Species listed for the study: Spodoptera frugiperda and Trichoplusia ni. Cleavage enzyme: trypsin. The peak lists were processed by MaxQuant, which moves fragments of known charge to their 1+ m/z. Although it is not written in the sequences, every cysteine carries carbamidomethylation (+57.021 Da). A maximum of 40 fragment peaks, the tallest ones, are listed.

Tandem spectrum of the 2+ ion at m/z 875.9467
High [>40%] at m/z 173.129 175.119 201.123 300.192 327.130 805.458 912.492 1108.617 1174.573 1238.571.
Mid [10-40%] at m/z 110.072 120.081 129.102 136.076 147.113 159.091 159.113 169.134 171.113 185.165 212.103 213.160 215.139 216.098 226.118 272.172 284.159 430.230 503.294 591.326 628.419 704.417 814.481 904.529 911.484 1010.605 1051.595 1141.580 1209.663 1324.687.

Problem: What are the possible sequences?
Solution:
1. TNPNDTGFVTLGYVPR (prob. 90%)

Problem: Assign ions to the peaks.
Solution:
ion	m/z
immonium F	120.08
immonium Y	136.08
y1	175.12
b2	216.10
y2	272.17
internal PND	327.13
y5	591.33
y7	805.46
y8	904.53
y9	1051.60
y10	1108.62
y11	1209.66
y12	1324.69

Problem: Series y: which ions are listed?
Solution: y1, y2, y5, y7, y8, y9, y10, y11 and y12.

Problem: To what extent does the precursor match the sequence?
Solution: The theoretical m/z is 875.9416, which gives an error of +5.9 ppm.

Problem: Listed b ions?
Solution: b2.

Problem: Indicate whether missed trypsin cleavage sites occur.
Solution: Zero missed sites.